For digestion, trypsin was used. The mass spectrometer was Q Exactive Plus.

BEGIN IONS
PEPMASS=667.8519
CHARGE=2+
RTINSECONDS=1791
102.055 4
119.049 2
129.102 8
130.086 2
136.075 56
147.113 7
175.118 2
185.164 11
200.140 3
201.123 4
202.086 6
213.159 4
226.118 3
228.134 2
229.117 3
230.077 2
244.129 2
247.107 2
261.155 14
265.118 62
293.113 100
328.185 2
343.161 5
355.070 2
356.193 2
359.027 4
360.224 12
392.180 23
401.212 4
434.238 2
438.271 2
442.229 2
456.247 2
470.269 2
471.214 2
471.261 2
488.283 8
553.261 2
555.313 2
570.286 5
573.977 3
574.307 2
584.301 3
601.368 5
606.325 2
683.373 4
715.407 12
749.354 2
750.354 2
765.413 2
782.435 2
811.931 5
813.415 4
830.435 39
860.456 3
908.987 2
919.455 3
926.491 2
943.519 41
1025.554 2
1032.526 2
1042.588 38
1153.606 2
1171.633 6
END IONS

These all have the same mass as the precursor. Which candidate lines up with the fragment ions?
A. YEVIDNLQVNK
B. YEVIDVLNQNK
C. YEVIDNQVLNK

Selected: A, YEVIDNLQVNK.

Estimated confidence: very strong, 99%
Peaks accounted for:
ion	m/z
y1	147.11
y2	261.16
y3	360.22
y4	488.28
y5	601.37
y6	715.41
y7	830.44
y8	943.52
y9	1042.59
y10	1171.63
b2	293.11
b3	392.18
y1-H2O	129.10
y1-NH3	130.09
y2-NH3	244.13
y4-H2O	470.27
y7-NH3	813.42
y8-NH3	926.49
y9-NH3	1025.55
a2	265.12
int VI-CO	185.16
int NL-CO	200.14
int EV-CO	201.12
int VI	213.16
int NL	228.13
int EV	229.12
int DN	230.08
int VID	328.19
int IDN	343.16
int NLQ	356.19
int VIDN	442.23
int IDNL	456.25
immonium E	102.06
immonium Y	136.08